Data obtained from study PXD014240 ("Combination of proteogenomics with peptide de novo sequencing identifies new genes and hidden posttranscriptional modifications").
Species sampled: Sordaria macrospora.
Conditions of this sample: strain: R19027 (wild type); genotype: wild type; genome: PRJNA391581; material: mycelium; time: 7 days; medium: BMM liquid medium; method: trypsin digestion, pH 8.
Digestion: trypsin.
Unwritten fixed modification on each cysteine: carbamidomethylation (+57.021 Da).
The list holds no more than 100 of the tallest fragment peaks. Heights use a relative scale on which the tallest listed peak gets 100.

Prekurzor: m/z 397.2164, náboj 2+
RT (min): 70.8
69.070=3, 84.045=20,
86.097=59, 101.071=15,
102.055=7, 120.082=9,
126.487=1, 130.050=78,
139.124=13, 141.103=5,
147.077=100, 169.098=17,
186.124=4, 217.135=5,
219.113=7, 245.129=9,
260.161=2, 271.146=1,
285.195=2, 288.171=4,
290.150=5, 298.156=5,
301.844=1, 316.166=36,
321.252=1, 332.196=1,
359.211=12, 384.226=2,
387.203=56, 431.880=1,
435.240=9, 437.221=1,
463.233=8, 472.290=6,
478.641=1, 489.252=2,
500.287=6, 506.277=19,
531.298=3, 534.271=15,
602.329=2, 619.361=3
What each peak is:
- y1, 147.077
- y1-NH3, 130.050
- imm L/I, 86.097
- PAFA internal, 387.203
- b3, 316.166
- imm Q-NH3, 84.045
- a5, 506.277
- PA internal, 169.098
- b5, 534.271
- imm Q, 101.071
- imm F, 120.082
- b2, 245.129
- a4, 435.240
- b4, 463.233
- AF internal, 219.113
- PAFAI internal, 500.287
- a2, 217.135
- b3-H2O, 298.156
- AFA internal, 290.150
- PA-CO internal, 141.103
- a3, 288.171
- y2, 260.161
- FAI internal, 332.196
Peptide: FPAFAIQ (confidence 0.95)
Mass error: +1.5 ppm
Protein's organism: Sordaria macrospora
Stretches of unproven order: F1-P2